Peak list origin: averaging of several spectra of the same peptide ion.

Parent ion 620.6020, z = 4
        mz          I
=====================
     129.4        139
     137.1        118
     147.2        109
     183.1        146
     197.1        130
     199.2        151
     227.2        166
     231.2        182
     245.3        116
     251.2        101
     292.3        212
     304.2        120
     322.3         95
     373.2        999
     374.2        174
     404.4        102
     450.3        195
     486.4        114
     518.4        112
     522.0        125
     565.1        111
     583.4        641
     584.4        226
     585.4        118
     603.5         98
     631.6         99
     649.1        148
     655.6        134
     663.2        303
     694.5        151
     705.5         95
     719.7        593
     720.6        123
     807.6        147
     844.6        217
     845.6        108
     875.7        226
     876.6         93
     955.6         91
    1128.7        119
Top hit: KHLAPFLPSHPVIPTGGFPLPEK
Certainty: 99%
Could also be: none close
PTMs: none; Molecular formula: C120H183N29O28; Monoisotopic mass: 2478.3787 Da; Matched intensity: 65%; Cleavages seen: 12 of 22
Peak annotations: y3 373.2, y5 583.4, b13^2 719.7, b12^2 663.2, y5 isotope 584.4, b17^2 875.7, y8 844.6, y5^2 292.3, b4 450.3, y3 isotope 374.2, b6 694.5, b7 807.6, y10^2 522.0, b10 1128.7, y4 486.4, b10^2 or b16^3 565.1, y1 147.2, y8 isotope 845.6, b7^2 404.4

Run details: Taxon: Zea mays. Peptide fragmentation: HCD. Fragments were measured at unit resolution, so match them within 0.5 m/z.